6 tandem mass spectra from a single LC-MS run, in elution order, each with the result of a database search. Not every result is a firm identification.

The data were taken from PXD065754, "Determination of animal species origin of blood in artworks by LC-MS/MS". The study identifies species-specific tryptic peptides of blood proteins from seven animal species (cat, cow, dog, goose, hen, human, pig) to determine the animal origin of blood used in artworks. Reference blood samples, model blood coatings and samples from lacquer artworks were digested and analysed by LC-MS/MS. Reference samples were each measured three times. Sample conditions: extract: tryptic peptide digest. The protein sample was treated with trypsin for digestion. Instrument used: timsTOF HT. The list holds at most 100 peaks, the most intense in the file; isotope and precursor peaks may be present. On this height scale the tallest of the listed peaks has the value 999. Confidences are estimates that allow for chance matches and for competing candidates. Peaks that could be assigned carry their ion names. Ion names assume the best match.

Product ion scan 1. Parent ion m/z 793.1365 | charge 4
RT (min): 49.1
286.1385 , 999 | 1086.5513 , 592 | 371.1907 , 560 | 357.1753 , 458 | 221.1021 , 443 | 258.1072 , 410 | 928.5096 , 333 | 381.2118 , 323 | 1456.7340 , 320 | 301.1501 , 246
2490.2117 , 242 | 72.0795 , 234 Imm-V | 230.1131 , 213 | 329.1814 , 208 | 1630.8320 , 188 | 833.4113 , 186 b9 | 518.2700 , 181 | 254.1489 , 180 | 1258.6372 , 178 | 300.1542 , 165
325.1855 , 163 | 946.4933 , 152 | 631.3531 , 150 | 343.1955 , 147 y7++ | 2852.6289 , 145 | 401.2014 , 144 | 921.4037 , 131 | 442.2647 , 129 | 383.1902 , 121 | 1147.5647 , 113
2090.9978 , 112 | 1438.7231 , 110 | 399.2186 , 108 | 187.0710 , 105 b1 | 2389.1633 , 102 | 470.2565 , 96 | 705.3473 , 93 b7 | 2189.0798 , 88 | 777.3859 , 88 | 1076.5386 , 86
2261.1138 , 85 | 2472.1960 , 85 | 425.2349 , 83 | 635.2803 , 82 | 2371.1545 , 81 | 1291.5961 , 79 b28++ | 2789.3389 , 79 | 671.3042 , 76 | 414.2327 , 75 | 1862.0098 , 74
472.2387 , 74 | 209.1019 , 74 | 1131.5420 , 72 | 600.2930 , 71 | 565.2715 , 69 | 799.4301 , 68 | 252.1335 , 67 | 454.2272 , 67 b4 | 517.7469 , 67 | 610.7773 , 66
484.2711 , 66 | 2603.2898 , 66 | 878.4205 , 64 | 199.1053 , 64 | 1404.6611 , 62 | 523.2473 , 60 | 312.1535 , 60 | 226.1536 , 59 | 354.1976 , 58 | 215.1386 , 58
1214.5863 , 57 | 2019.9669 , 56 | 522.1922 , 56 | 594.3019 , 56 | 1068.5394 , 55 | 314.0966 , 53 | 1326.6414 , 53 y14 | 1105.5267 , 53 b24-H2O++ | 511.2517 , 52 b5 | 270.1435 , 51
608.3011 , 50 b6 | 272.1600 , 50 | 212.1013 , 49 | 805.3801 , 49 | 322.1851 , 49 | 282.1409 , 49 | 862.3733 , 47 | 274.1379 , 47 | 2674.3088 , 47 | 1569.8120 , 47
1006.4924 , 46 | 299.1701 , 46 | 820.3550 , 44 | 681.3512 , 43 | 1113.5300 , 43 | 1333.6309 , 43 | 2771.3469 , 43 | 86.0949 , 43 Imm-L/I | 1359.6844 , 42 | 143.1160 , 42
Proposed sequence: [Carbamidomethyl]-EGPLGPPGAPGFGGLPGDRGDPGDTGVPGPVGMK
Match confidence: 35%
Close rivals: something unlisted (prob. 65%)

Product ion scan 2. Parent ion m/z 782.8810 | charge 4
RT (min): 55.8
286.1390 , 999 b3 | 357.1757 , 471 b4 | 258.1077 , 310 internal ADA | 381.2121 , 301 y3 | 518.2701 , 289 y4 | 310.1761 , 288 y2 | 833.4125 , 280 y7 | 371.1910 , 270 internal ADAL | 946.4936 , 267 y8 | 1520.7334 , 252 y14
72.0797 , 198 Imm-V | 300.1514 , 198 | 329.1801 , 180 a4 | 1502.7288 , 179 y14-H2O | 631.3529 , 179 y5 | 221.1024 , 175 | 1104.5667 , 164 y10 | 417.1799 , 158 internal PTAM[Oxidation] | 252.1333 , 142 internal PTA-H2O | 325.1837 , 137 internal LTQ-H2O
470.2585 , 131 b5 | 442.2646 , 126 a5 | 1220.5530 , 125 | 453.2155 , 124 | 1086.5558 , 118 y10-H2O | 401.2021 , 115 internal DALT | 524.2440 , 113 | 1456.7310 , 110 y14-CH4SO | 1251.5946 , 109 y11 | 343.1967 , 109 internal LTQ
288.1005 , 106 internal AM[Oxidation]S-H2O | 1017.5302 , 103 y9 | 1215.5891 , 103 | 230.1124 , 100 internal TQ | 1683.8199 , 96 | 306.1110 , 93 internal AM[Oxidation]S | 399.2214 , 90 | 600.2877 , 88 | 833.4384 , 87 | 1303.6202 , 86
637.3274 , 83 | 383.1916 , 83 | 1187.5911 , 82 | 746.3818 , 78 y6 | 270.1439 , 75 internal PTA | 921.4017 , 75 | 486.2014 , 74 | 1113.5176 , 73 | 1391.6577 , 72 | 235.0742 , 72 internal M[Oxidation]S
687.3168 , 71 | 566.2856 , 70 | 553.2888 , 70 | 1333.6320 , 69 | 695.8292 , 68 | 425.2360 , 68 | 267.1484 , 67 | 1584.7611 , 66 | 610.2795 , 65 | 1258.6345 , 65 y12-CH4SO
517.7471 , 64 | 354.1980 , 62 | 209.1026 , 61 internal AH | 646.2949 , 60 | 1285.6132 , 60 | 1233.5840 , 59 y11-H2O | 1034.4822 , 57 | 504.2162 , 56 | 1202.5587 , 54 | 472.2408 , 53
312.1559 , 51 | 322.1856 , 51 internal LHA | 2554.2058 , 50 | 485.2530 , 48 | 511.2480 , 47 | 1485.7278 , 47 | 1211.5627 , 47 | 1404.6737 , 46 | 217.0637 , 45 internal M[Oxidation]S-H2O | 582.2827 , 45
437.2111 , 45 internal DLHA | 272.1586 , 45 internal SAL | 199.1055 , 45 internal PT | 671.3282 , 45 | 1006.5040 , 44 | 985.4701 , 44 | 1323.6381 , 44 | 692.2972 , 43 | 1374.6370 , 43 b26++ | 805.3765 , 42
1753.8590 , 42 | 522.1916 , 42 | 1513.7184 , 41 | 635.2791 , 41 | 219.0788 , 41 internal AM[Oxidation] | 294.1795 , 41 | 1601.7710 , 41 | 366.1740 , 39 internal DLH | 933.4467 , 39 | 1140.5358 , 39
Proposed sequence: VADALTQAVAHM[Carbamidomethyl]DDLPTAM[Oxidation]SALSDLHAYK
Match confidence: 25%
Close rivals: VADALTQAVAHMDD[Carbamidomethyl]LPTAM[Oxidation]SALSDLHAYK (prob. 25%); VADALTQAVAH[Carbamidomethyl]MDDLPTAM[Oxidation]SALSDLHAYK (prob. 10%); VADALTQAVAHMD[Carbamidomethyl]DLPTAM[Oxidation]SALSDLHAYK (prob. 10%); something unlisted (prob. 30%)
Same sequence; the site is what is uncertain.

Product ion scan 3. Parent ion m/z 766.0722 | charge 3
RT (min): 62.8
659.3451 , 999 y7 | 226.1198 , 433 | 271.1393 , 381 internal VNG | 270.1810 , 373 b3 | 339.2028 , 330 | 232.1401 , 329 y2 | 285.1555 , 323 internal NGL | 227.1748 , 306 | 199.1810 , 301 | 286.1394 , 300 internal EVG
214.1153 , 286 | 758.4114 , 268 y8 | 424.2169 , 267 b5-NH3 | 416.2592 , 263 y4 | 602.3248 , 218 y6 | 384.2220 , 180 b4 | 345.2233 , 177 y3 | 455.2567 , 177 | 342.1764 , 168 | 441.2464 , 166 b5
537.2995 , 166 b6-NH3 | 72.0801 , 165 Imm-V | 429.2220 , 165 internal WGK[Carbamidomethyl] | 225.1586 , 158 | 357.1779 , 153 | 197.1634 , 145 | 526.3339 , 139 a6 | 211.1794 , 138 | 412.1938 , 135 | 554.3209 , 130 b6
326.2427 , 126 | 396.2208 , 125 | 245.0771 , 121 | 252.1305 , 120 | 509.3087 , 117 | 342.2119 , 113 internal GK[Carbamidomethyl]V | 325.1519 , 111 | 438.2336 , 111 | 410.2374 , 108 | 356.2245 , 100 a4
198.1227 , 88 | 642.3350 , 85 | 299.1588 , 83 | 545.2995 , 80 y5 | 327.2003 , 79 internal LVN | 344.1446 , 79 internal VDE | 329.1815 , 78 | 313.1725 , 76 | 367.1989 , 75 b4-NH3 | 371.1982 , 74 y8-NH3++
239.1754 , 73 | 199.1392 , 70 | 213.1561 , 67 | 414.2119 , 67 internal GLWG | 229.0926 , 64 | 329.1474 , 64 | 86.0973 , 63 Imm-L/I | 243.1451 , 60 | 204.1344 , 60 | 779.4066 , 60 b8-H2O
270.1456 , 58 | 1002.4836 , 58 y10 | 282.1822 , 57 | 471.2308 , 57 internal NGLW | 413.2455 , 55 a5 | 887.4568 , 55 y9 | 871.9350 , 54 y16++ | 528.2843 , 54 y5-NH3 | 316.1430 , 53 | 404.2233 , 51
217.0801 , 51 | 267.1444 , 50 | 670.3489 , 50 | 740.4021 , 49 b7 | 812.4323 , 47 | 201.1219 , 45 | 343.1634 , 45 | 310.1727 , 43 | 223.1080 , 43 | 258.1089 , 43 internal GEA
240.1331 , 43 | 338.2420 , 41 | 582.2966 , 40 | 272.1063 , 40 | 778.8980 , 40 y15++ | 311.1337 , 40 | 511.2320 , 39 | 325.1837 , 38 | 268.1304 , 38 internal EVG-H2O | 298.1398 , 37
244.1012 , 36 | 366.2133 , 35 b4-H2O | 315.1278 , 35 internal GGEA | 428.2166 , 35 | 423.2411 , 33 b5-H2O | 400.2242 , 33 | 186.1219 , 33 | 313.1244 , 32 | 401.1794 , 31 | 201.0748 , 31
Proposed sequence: GLVNGLWGK[Carbamidomethyl]VNVDEVGGEALGR
Match confidence: 65%
Close rivals: something unlisted (prob. 35%)

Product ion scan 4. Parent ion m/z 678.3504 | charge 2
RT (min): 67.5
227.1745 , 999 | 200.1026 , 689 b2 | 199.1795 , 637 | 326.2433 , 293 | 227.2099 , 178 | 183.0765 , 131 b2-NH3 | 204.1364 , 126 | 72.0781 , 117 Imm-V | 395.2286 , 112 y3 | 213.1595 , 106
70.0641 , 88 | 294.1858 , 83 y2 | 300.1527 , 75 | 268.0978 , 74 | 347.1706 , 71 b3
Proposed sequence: AQFSWIEVTFK
Match confidence: 75%
Close rivals: something unlisted (prob. 25%)

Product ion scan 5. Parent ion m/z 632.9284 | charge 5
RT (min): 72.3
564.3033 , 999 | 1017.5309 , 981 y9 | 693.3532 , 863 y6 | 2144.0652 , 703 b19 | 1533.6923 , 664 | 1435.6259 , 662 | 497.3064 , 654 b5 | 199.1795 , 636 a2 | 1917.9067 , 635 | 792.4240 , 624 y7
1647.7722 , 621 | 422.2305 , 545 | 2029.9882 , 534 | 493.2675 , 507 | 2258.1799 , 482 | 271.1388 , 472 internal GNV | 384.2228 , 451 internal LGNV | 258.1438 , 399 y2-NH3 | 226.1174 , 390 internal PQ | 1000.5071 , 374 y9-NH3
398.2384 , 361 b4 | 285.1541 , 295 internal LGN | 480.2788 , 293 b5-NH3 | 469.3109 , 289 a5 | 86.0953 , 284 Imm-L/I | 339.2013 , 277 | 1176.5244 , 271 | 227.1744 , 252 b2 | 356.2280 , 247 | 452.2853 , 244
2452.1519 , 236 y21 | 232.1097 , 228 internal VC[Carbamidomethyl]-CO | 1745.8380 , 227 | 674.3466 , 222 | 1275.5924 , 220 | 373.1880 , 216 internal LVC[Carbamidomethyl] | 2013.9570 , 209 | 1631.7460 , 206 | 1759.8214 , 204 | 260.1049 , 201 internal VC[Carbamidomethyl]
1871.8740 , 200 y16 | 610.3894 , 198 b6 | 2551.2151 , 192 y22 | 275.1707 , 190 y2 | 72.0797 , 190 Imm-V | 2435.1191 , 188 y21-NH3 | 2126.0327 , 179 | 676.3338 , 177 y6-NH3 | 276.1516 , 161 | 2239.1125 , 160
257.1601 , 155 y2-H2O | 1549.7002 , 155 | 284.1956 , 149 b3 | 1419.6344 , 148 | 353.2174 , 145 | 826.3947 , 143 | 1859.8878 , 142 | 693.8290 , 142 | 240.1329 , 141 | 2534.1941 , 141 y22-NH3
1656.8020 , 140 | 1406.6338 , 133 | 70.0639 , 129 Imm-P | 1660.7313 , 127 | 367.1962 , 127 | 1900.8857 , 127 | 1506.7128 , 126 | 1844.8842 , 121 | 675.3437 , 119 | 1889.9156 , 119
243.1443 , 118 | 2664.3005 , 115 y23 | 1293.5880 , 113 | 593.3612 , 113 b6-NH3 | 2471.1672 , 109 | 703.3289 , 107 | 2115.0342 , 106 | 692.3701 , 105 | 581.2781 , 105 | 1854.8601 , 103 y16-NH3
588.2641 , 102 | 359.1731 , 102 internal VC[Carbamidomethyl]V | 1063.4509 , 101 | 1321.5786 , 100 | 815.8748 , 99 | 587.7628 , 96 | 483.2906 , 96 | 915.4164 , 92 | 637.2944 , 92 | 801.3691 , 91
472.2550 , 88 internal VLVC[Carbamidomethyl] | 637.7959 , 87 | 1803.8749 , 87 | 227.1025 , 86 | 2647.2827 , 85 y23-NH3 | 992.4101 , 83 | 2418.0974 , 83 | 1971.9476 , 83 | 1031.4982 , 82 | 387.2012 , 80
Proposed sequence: LLGNVLVC[Carbamidomethyl]VLAHHFGHDFNPQVQ[Deamidated]AAFQK
Match confidence: 95%

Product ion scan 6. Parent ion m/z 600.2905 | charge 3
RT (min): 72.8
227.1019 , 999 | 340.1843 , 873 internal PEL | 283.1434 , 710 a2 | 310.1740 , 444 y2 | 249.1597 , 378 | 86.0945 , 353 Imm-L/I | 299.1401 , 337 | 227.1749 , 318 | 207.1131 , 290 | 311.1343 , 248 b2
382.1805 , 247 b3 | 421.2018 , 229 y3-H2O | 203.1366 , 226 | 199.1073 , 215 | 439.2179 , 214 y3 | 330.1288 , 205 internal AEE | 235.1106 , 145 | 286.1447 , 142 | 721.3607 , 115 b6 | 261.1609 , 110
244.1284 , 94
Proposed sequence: FYAPELLYYAEEYK
Match confidence: 75%
Close rivals: something unlisted (prob. 25%)